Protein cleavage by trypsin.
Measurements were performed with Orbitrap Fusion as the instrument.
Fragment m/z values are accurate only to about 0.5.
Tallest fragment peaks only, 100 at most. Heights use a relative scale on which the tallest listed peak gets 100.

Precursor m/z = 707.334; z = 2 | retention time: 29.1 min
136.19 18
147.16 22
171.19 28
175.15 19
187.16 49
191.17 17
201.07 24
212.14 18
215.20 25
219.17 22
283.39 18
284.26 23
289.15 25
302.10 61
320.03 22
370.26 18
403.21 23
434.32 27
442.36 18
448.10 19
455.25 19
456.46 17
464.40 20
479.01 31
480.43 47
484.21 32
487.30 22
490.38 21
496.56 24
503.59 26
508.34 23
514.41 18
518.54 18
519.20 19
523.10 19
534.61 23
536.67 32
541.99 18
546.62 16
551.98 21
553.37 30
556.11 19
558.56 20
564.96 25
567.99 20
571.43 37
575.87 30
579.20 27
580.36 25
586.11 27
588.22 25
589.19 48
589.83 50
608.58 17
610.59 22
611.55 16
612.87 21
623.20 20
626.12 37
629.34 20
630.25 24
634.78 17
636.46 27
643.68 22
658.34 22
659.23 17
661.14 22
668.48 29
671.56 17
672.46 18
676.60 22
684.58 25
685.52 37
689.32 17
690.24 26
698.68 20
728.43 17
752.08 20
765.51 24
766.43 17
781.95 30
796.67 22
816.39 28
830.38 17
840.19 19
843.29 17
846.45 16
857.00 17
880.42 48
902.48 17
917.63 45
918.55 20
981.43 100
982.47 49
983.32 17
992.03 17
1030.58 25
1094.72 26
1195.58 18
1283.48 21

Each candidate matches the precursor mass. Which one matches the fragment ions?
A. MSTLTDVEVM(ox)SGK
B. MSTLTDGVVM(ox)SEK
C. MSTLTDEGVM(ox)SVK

Option C. Compare the matched b and y ions: 9 for A, 9 for B and 12 for C.

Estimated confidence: 0.99
Annotated peaks: 147.16 [y1] | 480.43 [y4] | 579.20 [y5] | 636.46 [y6] | 765.51 [y7] | 880.42 [y8] | 981.43 [y9] | 1094.72 [y10] | 1195.58 [y11] | 219.17 [b2] | 320.03 [b3] | 201.07 [b2-H2O] | 302.10 [b3-H2O] | 191.17 [a2] | 982.47 [y9 isotope]